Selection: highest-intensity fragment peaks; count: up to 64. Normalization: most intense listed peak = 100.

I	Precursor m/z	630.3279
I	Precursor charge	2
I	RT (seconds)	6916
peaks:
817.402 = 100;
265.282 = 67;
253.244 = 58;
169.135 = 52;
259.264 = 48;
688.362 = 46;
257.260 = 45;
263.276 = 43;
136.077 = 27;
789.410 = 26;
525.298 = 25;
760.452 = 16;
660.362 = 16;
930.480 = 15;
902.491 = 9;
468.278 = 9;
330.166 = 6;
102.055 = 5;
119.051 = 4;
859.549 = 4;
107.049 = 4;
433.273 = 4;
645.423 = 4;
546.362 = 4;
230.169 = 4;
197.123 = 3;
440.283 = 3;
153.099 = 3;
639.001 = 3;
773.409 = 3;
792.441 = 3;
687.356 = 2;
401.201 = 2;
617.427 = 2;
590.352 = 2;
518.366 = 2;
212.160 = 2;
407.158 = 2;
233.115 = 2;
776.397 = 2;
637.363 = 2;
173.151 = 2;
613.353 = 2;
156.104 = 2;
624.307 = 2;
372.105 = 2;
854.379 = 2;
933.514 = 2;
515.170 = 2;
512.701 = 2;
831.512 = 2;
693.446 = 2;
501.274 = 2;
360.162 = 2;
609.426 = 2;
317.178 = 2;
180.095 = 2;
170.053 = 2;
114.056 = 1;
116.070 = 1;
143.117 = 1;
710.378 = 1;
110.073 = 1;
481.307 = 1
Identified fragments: y2 = 233.115, y3 = 330.166, b1 = 468.278, b2 = 525.298, b3 = 688.362, b4 = 817.402, b5 = 930.480, a1 = 440.283, a3 = 660.362, a4 = 789.410, a5 = 902.491, imm. E = 102.055, imm. Y = 136.077
Suggested sequence: (+304.21)-YGYEIPVD (0.98)
Precursor error: +0.5 ppm | Intensity explained: 40% | Bond coverage: 6 of 7 | Residues the ladder does not order: V7-D8

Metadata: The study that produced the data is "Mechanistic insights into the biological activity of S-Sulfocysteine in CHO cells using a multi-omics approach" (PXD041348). Organism(s): Cricetulus griseus. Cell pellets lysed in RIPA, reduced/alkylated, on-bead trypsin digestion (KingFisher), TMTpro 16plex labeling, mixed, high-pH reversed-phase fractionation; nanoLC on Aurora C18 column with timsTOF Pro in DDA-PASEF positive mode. Conditions of this sample: run type: fraction series; strain: CHO-K1 GS; material: cells; extract: tryptic peptides, high pH reversed-phase fraction; fraction: fraction 1. The protein sample was treated with trypsin for digestion. Data acquired on timsTOF Pro.